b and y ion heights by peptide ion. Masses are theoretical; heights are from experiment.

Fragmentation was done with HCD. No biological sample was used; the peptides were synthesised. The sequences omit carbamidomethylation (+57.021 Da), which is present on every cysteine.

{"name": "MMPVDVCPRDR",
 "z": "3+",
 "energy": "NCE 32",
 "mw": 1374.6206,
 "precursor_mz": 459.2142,
 "ms2": [[175.119, 25.0, "y1"], [263.088, 5.6, "b2"], [272.154, 2.1, "y4++"], [352.169, 4.7, "y5++"], [401.703, 46.1, "y6++"], [459.209, 48.7, "b4"], [459.217, 48.7, "y7++"], [508.751, 43.7, "y8++"], [543.300, 2.4, "y4"], [557.277, 100.0, "y9++"], [622.797, 5.5, "y10++"], [703.330, 3.6, "y5"], [802.399, 2.7, "y6"]]}

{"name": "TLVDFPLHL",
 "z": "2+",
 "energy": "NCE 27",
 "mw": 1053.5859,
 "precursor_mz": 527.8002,
 "ms2": [[132.102, 25.5, "y1"], [215.139, 62.9, "b2"], [269.161, 20.5, "y2"], [314.207, 7.6, "b3"], [479.298, 21.8, "y4"], [626.366, 28.7, "y5"], [741.393, 41.2, "y6"], [840.461, 100.0, "y7"]]}

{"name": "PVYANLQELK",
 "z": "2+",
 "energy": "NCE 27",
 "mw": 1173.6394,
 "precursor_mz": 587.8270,
 "ms2": [[147.113, 11.5, "y1"], [197.128, 69.5, "b2"], [260.197, 11.4, "y2"], [360.192, 14.2, "b3"], [389.239, 2.6, "y3"], [431.229, 7.1, "b4"], [489.766, 4.2, "y8++"], [517.298, 8.5, "y4"], [545.272, 3.0, "b5"], [630.382, 6.0, "y5"], [658.356, 3.1, "b6"], [744.425, 15.1, "y6"], [786.414, 1.9, "b7"], [815.462, 24.3, "y7"], [915.457, 4.9, "b8"], [978.525, 100.0, "y8"], [1077.594, 16.3, "y9"]]}

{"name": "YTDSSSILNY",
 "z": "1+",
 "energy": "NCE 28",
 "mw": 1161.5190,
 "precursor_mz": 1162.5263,
 "ms2": [[265.118, 27.0, "b2"], [296.124, 42.7, "y2"], [380.145, 50.5, "b3"], [409.208, 31.5, "y3"], [467.177, 65.3, "b4"], [522.292, 12.1, "y4"], [554.209, 41.0, "b5"], [609.324, 12.8, "y5"], [641.241, 75.8, "b6"], [754.325, 100.0, "b7"], [867.409, 64.4, "b8"], [981.452, 42.1, "b9"]]}

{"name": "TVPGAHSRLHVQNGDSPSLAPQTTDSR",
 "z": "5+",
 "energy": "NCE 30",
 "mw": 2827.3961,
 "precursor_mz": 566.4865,
 "ms2": [[175.119, 5.7, "y1"], [201.123, 32.2, "b2"], [262.151, 44.1, "y2"], [377.178, 4.7, "y3"], [402.696, 90.7, "y7++"], [438.215, 6.1, "y8++"], [478.226, 10.3, "y4"], [538.273, 4.6, "y10++"], [579.273, 41.1, "y5"], [585.296, 2.0, "b17+++"], [637.305, 1.3, "y18+++"], [707.332, 20.9, "y6"], [785.398, 8.6, "b15++"], [804.385, 100.0, "y7"], [828.914, 10.9, "b16++"], [875.422, 7.7, "y8"], [877.440, 16.1, "b17++"], [920.956, 15.3, "b18++"], [977.498, 1.7, "b19++"]]}

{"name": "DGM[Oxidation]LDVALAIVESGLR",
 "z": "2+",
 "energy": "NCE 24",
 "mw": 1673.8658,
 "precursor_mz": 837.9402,
 "ms2": [[175.119, 21.9, "y1"], [288.203, 4.8, "y2"], [320.091, 88.7, "b3"], [345.224, 15.2, "y3"], [432.257, 30.3, "y4"], [433.175, 23.2, "b4"], [548.202, 47.5, "b5"], [561.299, 38.6, "y5"], [647.271, 41.6, "b6"], [660.367, 77.6, "y6"], [718.308, 44.0, "b7"], [773.452, 61.1, "y7"], [831.392, 27.5, "b8"], [844.489, 100.0, "y8"], [902.429, 29.0, "b9"], [957.573, 64.3, "y9"], [1015.513, 13.6, "b10"], [1028.610, 92.5, "y10"], [1114.581, 5.5, "b11"], [1127.678, 29.1, "y11"], [1242.705, 23.5, "y12"], [1355.789, 8.1, "y13"]]}

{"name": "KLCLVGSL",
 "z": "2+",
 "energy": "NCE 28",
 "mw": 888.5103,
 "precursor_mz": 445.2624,
 "ms2": [[132.102, 100.0, "y1"], [219.134, 56.0, "y2"], [242.186, 6.7, "b2"], [276.155, 25.0, "y3"], [307.688, 6.5, "b5++"], [336.199, 5.1, "b6++"], [375.224, 9.7, "y4"], [379.715, 4.3, "b7++"], [402.217, 14.1, "b3"], [488.308, 7.2, "y5"], [515.301, 30.0, "b4"], [614.369, 83.6, "b5"], [648.339, 3.3, "y6"], [671.391, 56.1, "b6"], [758.423, 81.8, "b7"]]}

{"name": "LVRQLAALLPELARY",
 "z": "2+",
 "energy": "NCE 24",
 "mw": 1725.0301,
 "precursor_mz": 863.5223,
 "ms2": [[182.081, 12.9, "y1"], [369.261, 45.3, "b3"], [522.303, 67.0, "y4"], [748.399, 52.1, "y6"], [772.985, 100.0, "b14++"], [861.483, 26.9, "y7"], [865.562, 22.9, "b8"], [978.646, 55.9, "b9"], [1045.604, 13.6, "y9"], [1116.641, 18.3, "y10"], [1204.741, 50.8, "b11"], [1357.784, 30.7, "y12"]]}

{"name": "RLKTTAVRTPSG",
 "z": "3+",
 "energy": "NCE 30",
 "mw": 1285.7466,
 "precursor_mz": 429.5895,
 "ms2": [[163.071, 2.2, "y2"], [250.171, 23.5, "b4++"], [260.124, 17.3, "y3"], [270.192, 18.3, "b2"], [300.695, 9.5, "b5++"], [336.214, 5.9, "b6++"], [361.172, 5.7, "y4"], [394.717, 4.2, "y8++"], [398.287, 68.8, "b3"], [463.798, 15.0, "b8++"], [499.335, 12.9, "b4"], [514.322, 33.8, "b9++"], [517.273, 44.2, "y5"], [606.365, 20.5, "b11++"], [616.341, 91.5, "y6"], [671.420, 5.5, "b6"], [687.378, 100.0, "y7"], [788.426, 37.5, "y8"], [889.474, 6.6, "y9"]]}

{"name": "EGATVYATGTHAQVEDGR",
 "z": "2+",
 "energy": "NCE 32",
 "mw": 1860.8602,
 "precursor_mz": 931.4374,
 "ms2": [[187.071, 8.1, "b2"], [232.140, 55.7, "y2"], [258.108, 14.6, "b3"], [347.167, 15.0, "y3"], [359.156, 20.0, "b4"], [458.225, 8.4, "b5"], [476.210, 10.5, "y4"], [575.278, 17.9, "y5"], [585.779, 15.1, "y11++"], [621.288, 19.4, "b6"], [621.297, 19.4, "y12++"], [702.829, 36.8, "y13++"], [703.337, 32.0, "y6"], [752.363, 9.5, "y14++"], [774.374, 24.4, "y7"], [802.887, 10.2, "y15++"], [911.433, 27.6, "y8"], [1012.481, 13.3, "y9"], [1069.502, 50.4, "y10"], [1170.550, 63.6, "y11"], [1241.587, 72.0, "y12"], [1386.665, 16.0, "b14"], [1404.650, 100.0, "y13"], [1503.719, 21.0, "y14"]]}

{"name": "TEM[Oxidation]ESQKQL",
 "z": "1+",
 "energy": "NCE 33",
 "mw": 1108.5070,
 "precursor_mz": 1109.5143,
 "ms2": [[378.133, 43.2, "b3"], [388.255, 100.0, "y3"], [507.176, 57.6, "b4"], [603.346, 37.5, "y5"], [722.266, 34.7, "b6"], [732.389, 20.6, "y6"], [879.424, 23.8, "y7"], [978.420, 53.2, "b8"]]}

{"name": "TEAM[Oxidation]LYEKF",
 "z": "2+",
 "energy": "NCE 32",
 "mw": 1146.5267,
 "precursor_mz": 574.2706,
 "ms2": [[166.086, 18.8, "y1"], [231.098, 100.0, "b2"], [294.181, 58.2, "y2"], [302.135, 32.1, "b3"], [423.224, 24.0, "y3"], [423.707, 3.8, "y6++"], [449.170, 20.9, "b4"], [459.225, 5.0, "y7++"], [491.731, 2.7, "b8++"], [562.254, 8.6, "b5"], [586.287, 39.7, "y4"], [699.371, 37.4, "y5"], [725.317, 4.5, "b6"], [846.407, 22.3, "y6"], [917.444, 88.8, "y7"], [1046.486, 10.8, "y8"]]}